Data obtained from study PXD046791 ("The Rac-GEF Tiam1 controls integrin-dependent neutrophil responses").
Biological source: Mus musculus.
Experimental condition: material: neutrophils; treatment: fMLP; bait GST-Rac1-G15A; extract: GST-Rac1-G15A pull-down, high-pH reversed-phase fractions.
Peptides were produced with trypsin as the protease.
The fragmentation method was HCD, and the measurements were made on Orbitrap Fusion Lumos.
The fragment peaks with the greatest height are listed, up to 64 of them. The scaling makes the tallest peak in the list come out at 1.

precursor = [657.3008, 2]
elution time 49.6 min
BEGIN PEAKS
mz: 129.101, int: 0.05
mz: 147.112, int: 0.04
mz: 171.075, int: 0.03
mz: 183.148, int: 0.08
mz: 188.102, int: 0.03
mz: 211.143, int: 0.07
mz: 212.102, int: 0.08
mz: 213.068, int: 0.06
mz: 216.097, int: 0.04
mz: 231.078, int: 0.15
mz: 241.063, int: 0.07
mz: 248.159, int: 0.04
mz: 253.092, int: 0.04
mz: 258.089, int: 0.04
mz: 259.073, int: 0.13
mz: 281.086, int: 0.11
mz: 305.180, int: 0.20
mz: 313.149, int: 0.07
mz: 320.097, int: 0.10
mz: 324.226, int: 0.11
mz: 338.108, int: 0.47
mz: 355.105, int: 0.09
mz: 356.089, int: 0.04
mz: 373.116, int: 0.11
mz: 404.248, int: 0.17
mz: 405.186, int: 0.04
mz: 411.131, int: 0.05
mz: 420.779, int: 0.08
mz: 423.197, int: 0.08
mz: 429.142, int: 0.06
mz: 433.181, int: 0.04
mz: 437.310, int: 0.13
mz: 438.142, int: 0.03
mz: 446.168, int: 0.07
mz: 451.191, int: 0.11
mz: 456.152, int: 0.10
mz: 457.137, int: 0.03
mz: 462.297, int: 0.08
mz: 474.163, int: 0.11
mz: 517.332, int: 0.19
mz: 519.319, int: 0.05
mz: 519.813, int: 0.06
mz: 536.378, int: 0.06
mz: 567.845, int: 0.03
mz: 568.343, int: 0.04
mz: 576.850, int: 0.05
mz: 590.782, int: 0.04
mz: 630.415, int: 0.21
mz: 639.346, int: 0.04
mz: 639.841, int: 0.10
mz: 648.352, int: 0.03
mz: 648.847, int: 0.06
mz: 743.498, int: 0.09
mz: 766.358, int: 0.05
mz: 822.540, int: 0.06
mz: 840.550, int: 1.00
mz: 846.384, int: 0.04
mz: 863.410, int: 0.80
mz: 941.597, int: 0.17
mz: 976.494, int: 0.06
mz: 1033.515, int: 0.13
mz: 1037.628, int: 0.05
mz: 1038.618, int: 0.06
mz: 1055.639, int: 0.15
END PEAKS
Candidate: (fo)-DHGLPGYNAWR
Assignment confidence: doubtful
Neutral mass: 1312.587 Da
Peak identities: 253.092 -> a2, 281.086 -> b2, 320.097 -> b3-H2O, 338.108 -> b3, 423.197 -> a4, 433.181 -> b4-H2O, 451.191 -> b4, 766.358 -> y6, 846.384 -> y7-NH3, 863.410 -> y7, 976.494 -> y8, 1033.515 -> y9